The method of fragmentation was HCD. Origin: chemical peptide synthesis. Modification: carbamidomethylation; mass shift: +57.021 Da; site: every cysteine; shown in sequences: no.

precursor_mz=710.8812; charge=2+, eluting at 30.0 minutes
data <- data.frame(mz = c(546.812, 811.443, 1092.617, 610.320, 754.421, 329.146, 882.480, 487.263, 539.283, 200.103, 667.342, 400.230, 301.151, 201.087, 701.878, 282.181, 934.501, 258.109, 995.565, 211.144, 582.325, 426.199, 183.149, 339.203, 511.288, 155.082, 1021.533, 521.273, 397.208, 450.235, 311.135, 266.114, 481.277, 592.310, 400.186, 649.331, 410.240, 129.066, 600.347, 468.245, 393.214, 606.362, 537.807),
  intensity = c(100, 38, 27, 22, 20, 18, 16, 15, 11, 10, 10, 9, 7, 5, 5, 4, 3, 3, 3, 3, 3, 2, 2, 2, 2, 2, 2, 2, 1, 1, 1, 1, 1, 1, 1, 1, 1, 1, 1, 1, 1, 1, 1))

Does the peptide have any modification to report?
No.

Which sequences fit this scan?
AGAEPLAGPGISPGAR
Confidence: confident, 99%

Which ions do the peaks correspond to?
| m/z | ion |
|---|---|
| 129.066 | b2 |
| 155.082 | internal GP |
| 183.149 | internal PL-CO |
| 200.103 | b3 |
| 201.087 | internal AE |
| 211.144 | internal PL |
| 258.109 | internal GAE |
| 282.181 | internal PLA |
| 301.151 | a4 |
| 311.135 | b4-H2O |
| 329.146 | b4 |
| 339.203 | internal PLAG |
| 400.230 | y4 |
| 426.199 | b5 |
| 487.263 | y5 |
| 511.288 | a6 |
| 521.273 | b6-H2O |
| 537.807 | y12-H2O++ |
| 539.283 | b6 |
| 546.812 | y12++ |
| 582.325 | a7 |
| 592.310 | b7-H2O |
| 600.347 | y6 |
| 610.320 | b7 |
| 649.331 | b8-H2O |
| 667.342 | b8 |
| 701.878 | p-H2O++ |
| 754.421 | y8 |
| 811.443 | y9 |
| 882.480 | y10 |
| 934.501 | b11 |
| 995.565 | y11 |
| 1021.533 | b12 |
| 1092.617 | y12 |

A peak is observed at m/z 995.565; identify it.
m/z 995.565 is due to y11, that is, the last 11 residues (LAGPGISPGAR), charge 1+.

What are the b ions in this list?
b2, b3, b4, b5, b6, b7, b8, b11 and b12.